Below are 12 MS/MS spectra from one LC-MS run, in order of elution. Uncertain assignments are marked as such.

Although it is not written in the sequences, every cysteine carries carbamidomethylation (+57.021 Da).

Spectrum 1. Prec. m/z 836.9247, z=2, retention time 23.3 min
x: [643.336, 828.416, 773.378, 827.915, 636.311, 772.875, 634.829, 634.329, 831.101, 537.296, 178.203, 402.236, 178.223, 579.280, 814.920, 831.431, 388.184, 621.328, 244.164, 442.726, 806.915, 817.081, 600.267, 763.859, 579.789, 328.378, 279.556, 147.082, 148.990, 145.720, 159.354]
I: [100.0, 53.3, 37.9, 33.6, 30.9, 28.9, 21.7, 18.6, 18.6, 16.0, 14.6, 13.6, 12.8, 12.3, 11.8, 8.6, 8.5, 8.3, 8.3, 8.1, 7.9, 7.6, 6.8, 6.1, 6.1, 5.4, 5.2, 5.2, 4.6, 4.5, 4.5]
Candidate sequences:
#1 SGKDPDRFRPDGTPK | 90%
Molecular formula: C71H113N23O24; Calculated mass: 1671.8329 Da; Source protein: Serum amyloid A protein (SAA4, F6V9Q5); Observed mass: 1671.835 Da; Stretches of unproven order: S1-D4, P5-D6, R7-D11, G12-T13
Assigned peaks: y11++ 643.336 | prec-NH3++ 828.416 | prec-H2O++ 827.915 | b11++ 636.311 | y11-NH3++ 634.829 | y11-H2O++ 634.329 | y9++ 537.296 | y4+ 402.236 | b4+ 388.184 | y2+ 244.164 | b6+ 600.267 | b14++ 763.859

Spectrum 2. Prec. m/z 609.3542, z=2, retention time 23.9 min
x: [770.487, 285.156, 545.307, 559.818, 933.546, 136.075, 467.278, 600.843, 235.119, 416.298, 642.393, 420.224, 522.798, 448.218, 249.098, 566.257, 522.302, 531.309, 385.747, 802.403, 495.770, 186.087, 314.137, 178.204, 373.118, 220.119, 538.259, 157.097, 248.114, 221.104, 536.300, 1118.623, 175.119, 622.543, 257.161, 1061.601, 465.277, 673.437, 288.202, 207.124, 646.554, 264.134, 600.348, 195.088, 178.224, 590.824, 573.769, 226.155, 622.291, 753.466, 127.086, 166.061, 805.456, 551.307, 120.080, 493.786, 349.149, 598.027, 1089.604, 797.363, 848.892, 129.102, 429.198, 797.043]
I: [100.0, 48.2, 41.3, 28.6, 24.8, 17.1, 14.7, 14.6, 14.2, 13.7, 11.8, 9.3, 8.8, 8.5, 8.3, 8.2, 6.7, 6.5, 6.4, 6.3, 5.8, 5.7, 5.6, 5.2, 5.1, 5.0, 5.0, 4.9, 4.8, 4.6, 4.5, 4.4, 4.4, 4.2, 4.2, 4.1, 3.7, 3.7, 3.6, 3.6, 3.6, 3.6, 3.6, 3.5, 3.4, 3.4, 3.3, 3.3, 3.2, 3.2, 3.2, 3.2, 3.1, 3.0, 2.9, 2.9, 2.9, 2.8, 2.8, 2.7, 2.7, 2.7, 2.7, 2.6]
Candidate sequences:
#1 VGQYPKELRK | 99%
Molecular formula: C55H92N16O15; Calculated mass: 1216.6928 Da; Observed mass: 1216.694 Da; Stretches of unproven order: K6-E7, L8-R9
Assigned peaks: y6+ 770.487 | b3+ 285.156 | y9++ 559.818 | y7+ 933.546 | imm(Y) 136.075 | y7++ 467.278 | prec-NH3++ 600.843 | y3+ 416.298 | a4+ 420.224 | y8-NH3++ 522.798 | b4+ 448.218 | y8-H2O++ 522.302 | y8++ 531.309 | y6++ 385.747 | b7+ 802.403 | int(GQ) 186.087 | b2+ 157.097 | b9++ 536.300 | y9+ 1118.623 | a3+ 257.161 | y8+ 1061.601 | y5+ 673.437 | prec-H2O++ 600.348 | int(PK) 226.155 | y6-NH3+ 753.466 | y9-NH3++ 551.307 | int(GQY) 349.149 | a2+ 129.102

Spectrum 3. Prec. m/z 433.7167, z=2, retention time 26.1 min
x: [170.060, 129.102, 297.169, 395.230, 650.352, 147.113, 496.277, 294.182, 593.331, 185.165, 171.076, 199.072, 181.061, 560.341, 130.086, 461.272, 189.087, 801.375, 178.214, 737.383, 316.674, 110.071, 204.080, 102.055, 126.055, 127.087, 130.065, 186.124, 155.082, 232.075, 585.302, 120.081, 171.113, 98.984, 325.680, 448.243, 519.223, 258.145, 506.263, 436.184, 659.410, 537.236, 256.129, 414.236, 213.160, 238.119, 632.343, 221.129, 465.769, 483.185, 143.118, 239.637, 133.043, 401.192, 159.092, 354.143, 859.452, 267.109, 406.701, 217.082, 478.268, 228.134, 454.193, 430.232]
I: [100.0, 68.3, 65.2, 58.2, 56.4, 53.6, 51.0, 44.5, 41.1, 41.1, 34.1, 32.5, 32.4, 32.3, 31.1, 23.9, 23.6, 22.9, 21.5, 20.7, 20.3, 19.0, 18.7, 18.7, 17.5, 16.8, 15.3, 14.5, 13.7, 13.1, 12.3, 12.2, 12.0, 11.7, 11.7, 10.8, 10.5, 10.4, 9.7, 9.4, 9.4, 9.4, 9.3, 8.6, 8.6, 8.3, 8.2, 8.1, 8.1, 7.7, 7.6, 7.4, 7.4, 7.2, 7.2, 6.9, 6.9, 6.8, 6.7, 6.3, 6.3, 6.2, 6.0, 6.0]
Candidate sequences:
#1 ESGPTTFK | 99%
Molecular formula: C38H59N9O14; Calculated mass: 865.4181 Da; Observed mass: 865.419 Da; Stretches of unproven order: none
Assigned peaks: y1-H2O+ 129.102 | y5++ 297.169 | y3+ 395.230 | y6+ 650.352 | y1+ 147.113 | y4+ 496.277 | y2+ 294.182 | y5+ 593.331 | b2-H2O+ 199.072 | y1-NH3+ 130.086 | a2+ 189.087 | y7+ 737.383 | y6-H2O++ 316.674 | a1+ 102.055 | int(GP-CO) 127.087 | int(GP) 155.082 | imm(F) 120.081 | y6++ 325.680 | int(GPT) 256.129 | int(GPT-H2O) 238.119 | y6-H2O+ 632.343 | y4-H2O++ 239.637 | b2+ 217.082 | y4-H2O+ 478.268 | b5-H2O+ 454.193

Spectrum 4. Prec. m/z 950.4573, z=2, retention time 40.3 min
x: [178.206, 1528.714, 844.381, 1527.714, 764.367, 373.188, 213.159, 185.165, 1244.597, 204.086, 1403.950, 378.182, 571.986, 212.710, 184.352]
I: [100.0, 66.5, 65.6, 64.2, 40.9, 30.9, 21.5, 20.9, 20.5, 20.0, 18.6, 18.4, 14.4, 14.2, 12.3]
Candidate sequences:
#1 LVCPADNPRAEGLECAK | 90%
Molecular formula: C78H130N24O27S2; Calculated mass: 1898.8979 Da; Source protein: von Willebrand factor (VWF, A0A1D5R0L5); Observed mass: 1898.900 Da; Stretches of unproven order: L1-V2, P4-D6, N7-E14, C15-K17
Assigned peaks: y14+ M+1 1528.714 | y15++ 844.381 | y14+ 1527.714 | y14++ 764.367 | b3+ 373.188 | b2+ 213.159 | a2+ 185.165 | y11+ 1244.597 | y3+ 378.182

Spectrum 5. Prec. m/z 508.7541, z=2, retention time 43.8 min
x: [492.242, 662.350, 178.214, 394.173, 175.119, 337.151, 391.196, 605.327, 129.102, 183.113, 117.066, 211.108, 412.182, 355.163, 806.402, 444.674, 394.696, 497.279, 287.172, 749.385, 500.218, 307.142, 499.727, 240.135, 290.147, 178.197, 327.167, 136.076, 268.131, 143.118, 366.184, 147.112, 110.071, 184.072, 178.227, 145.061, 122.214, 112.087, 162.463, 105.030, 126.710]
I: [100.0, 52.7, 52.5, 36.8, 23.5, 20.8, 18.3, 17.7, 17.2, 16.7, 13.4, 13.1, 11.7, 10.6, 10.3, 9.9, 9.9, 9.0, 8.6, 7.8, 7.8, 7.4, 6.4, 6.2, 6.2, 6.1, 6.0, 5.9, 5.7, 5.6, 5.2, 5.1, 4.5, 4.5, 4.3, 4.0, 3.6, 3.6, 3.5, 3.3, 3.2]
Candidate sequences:
#1 [Gln->pyro-Glu]-QVGSGITTDR | 99%
Molecular formula: C41H69N13O17; Calculated mass: 1015.4934 Da; Observed mass: 1015.494 Da; Stretches of unproven order: Q1-V2
Assigned peaks: y4+ 492.242 | y6+ 662.350 | b5-H2O+ 394.173 | y1+ 175.119 | b4-H2O+ 337.151 | y3+ 391.196 | y5+ 605.327 | a2+ 183.113 | int(GS-CO) 117.066 | b2+ 211.108 | b5+ 412.182 | b4+ 355.163 | y8+ 806.402 | y8-H2O++ 394.696 | y7+ 749.385 | a3+ 240.135 | y2+ 290.147 | a4+ 327.167 | b3+ 268.131 | int(GS) 145.061 | imm(R-NH3) 112.087

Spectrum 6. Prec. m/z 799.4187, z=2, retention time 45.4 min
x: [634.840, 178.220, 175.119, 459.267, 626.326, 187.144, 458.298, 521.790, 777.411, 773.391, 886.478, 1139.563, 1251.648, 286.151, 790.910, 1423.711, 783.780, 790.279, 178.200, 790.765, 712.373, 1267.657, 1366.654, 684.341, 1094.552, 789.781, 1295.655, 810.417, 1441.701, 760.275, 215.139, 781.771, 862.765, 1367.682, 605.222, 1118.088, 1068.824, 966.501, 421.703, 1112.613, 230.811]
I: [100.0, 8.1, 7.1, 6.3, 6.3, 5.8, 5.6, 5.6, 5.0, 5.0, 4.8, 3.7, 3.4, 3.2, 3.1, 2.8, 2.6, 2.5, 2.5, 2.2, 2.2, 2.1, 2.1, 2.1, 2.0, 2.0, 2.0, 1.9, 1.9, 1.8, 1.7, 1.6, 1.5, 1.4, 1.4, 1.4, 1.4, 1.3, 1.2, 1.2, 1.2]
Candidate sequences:
#1 TLDPERLGQEGVQR | 99%
Molecular formula: C66H112N22O24; Calculated mass: 1596.8220 Da; Observed mass: 1596.823 Da; Stretches of unproven order: T1-L2, P4-E5, G8-E10, G11-V12
Assigned peaks: y11++ 634.840 | y1+ 175.119 | y4+ 459.267 | y11-NH3++ 626.326 | a2+ 187.144 | y9++ 521.790 | y7+ 773.391 | y8+ 886.478 | b10+ 1139.563 | y11-NH3+ 1251.648 | y2-NH3+ 286.151 | prec-NH3++ 790.910 | b13+ 1423.711 | b6+ 712.373 | a12+ 1267.657 | y12-NH3+ 1366.654 | b12+ 1295.655 | b2+ 215.139

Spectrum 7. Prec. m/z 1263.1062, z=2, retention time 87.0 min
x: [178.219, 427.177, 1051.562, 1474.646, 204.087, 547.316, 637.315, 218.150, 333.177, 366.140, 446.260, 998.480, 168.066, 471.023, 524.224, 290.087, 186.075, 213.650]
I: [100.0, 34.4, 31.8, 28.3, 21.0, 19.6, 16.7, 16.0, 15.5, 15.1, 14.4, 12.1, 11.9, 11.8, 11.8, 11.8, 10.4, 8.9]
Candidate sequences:
#1 GMTHPLSTLISSSQSCQYTLDAK | 90%
Molecular formula: C106H173N29O38S2; Calculated mass: 2524.1938 Da; Observed mass: 2524.198 Da; Stretches of unproven order: G1-H4, S7-I10, S11-Y18, A22-K23
Assigned peaks: b4+ 427.177 | b10+ 1051.562 | y13+ 1474.646 | y5+ 547.316 | b6+ 637.315 | y2+ 218.150 | y3+ 333.177 | y4+ 446.260 | b5+ 524.224

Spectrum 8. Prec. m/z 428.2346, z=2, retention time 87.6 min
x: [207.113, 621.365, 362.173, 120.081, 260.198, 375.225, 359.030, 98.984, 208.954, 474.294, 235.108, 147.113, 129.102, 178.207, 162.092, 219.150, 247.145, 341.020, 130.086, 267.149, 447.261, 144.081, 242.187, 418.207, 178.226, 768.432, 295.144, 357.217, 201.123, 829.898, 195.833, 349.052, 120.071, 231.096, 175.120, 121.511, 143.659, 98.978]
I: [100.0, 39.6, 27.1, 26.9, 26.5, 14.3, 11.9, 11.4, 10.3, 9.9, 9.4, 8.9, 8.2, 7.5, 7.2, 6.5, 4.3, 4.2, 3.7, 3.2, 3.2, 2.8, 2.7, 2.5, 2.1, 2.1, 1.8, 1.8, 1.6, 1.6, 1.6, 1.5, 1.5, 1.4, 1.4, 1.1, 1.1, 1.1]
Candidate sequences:
#1 SFFVDLK | 99%
Molecular formula: C42H62N8O11; Calculated mass: 854.4538 Da; Observed mass: 854.455 Da; Stretches of unproven order: none
Assigned peaks: a2+ 207.113 | y5+ 621.365 | int(FVD) 362.173 | imm(F) 120.081 | y2+ 260.198 | y3+ 375.225 | y4+ 474.294 | b2+ 235.108 | y1+ 147.113 | y1-H2O+ 129.102 | int(FV-CO) 219.150 | int(FV) 247.145 | y1-NH3+ 130.086 | int(FF-CO) 267.149 | y2-H2O+ 242.187 | y6+ 768.432 | int(FF) 295.144 | y3-H2O+ 357.217

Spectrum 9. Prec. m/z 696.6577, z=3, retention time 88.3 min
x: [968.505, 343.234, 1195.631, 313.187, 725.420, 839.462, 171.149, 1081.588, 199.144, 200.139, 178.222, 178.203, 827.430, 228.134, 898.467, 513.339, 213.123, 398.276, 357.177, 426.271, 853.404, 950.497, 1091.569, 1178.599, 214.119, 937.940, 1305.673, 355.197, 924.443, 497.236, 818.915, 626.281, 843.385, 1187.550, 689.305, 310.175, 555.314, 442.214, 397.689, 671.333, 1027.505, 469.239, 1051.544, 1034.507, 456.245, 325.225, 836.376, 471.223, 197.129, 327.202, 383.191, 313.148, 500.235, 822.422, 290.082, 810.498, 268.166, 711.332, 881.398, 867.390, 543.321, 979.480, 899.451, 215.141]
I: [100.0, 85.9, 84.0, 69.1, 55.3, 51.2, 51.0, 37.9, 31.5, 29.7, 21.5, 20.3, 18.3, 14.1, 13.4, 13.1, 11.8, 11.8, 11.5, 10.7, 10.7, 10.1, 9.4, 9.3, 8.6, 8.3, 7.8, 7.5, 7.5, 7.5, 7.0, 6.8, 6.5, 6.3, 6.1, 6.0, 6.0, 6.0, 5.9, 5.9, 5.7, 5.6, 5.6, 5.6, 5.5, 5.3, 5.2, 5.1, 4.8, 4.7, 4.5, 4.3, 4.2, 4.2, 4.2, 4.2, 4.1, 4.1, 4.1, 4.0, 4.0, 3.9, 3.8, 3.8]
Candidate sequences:
#1 QEELQTTACEAGVDFVYK | 90%
Molecular formula: C90H138N22O33S; Calculated mass: 2086.9517 Da; Observed mass: 2086.951 Da; Stretches of unproven order: Q1-L4, Q5-A8, G12-V13, D14-V16, Y17-K18
Assigned peaks: y7+ 827.430 | y8+ 898.467 | y10+ 1187.550 | y2+ 310.175 | y5+ 671.333 | y9+ 1027.505 | b4+ 500.235 | b6-H2O+ 711.332

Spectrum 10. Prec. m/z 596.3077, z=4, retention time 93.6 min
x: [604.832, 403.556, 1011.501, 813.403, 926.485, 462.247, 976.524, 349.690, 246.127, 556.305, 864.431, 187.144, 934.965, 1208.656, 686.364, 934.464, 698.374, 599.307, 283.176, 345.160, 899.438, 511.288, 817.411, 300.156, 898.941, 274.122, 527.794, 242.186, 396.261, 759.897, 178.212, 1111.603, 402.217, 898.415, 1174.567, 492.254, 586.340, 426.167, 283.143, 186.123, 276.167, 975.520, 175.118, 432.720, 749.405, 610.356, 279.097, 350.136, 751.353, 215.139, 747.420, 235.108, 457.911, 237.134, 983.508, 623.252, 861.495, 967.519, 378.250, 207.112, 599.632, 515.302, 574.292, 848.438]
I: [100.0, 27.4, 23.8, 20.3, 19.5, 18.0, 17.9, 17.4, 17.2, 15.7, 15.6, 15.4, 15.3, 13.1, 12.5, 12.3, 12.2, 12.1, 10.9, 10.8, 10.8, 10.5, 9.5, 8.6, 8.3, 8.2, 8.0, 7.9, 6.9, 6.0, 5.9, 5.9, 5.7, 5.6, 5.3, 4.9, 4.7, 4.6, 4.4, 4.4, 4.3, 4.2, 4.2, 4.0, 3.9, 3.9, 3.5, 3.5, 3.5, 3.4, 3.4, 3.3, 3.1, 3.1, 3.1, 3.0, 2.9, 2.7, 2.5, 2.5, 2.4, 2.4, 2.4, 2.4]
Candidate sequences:
#1 LKCLAYDFYPGKIDVHWTR | 99%
Molecular formula: C112H164N28O28S; Calculated mass: 2381.1991 Da; Observed mass: 2381.202 Da; Stretches of unproven order: L1-K2
Assigned peaks: y10++ 604.832 | y10+++ 403.556 | b8+ 1011.501 | y6+ 813.403 | y7+ 926.485 | y3+ 462.247 | y5++ 349.690 | int(CL-CO) 246.127 | y9++ 556.305 | b7+ 864.431 | y15++ M+1 934.965 | y10+ 1208.656 | y11++ 686.364 | y15++ 934.464 | y5+ 698.374 | y4+ 599.307 | int(PGK) 283.176 | int(CLA) 345.160 | y14++ M+1 899.438 | int(PGKID) 511.288 | y13++ 817.411 | y4++ 300.156 | y14++ 898.941 | int(CL) 274.122 | y8++ 527.794 | b2+ 242.186 | int(PGKI) 396.261 | y12++ 759.897 | y9+ 1111.603 | b3+ 402.217 | b9+ 1174.567 | b5+ 586.340 | int(YDF) 426.167 | int(GK) 186.123 | y2+ 276.167 | y1+ 175.118 | b7++ 432.720 | b6+ 749.405 | int(PGKIDV) 610.356 | int(YD) 279.097 | int(AYD) 350.136 | int(AY) 235.108 | y11+++ 457.911 | int(VH) 237.134 | a8+ 983.508 | int(AY-CO) 207.112 | y14+++ 599.632 | b4+ 515.302

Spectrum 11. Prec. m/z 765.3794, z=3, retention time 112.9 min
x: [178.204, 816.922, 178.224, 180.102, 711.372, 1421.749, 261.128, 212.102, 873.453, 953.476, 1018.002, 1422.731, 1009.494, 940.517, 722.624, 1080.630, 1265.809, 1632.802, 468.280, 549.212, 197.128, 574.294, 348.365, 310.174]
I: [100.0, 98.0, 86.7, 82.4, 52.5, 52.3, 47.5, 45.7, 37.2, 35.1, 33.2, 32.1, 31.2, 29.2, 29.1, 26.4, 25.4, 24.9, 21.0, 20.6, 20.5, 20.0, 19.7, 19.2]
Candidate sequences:
#1 LM[Oxidation]QCLPNPEDVKMALEVYK | 90%
Molecular formula: C100H164N24O31S3; Calculated mass: 2293.1156 Da; Observed mass: 2293.116 Da; Stretches of unproven order: L1-M2, P6-N7, P8-D10, V11-V17, Y18-K19
Assigned peaks: y14++ 816.922 | y12++ 711.372 | y12+ 1421.749 | b2+ 261.128 | int(PN) 212.102 | y15++ 873.453 | y16++ 953.476 | y9+ 1080.630 | y14+ 1632.802 | b4+ 549.212 | b2-CH4SO+ 197.128 | y2+ 310.174

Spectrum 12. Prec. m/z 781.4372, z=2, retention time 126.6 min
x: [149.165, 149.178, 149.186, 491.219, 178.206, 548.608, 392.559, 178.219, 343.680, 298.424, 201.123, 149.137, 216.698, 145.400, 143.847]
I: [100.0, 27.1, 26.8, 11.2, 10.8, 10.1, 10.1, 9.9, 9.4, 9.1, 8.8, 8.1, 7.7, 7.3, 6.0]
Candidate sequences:
#1 SILFLGKVVNPM[Oxidation]EV | 60%
Observed mass: 1560.860 Da
Assigned peaks: y4+ 491.219 | b2+ 201.123

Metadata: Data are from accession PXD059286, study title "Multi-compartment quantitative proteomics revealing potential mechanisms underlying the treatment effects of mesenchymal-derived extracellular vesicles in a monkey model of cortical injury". This one is from Macaca mulatta. Conditions of this sample: material: depleted plasma; health: cortical injury of primary motor cortex; time: 14 days after injury (before second infusion). Enzymatic digestion was performed using trypsin. Instrument and fragmentation method: Orbitrap Fusion Lumos, HCD.